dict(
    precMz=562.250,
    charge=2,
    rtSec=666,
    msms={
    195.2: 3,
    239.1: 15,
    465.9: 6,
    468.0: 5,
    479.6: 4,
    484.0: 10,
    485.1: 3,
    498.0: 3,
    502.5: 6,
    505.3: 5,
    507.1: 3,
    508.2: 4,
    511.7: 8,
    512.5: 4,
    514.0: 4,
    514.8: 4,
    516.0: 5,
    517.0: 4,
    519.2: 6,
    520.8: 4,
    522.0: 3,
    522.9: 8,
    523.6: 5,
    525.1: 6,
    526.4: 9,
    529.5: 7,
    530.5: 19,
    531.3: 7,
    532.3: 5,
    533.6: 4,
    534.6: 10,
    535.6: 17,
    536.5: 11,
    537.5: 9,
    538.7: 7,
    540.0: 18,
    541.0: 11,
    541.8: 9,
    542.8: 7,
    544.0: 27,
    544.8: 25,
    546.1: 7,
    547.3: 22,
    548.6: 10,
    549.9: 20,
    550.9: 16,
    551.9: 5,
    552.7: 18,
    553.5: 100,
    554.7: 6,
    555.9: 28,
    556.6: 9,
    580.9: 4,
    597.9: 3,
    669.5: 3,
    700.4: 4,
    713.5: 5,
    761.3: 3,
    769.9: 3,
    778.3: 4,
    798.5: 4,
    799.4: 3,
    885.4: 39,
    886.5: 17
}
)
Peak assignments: 553.5 (precursor-18^2); 885.4 (y7); 540.0 (y4); 886.5 (y7 isotope); 239.1 (b2); 511.7 (y8^2); 798.5 (y6)
Peptide: THSEEETYK (prob. 0.99)
Modifications: none
Formula: C47H70N12O20
Order not shown by the fragments: E6-K9

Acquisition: The sample: run type: standard; material: synthetic tryptic peptide pool. Note that the data were acquired on Orbitrap Fusion ETD with CID fragmentation. MS2 resolution: low (0.5 m/z tolerance). Sample: chemically synthesised peptides.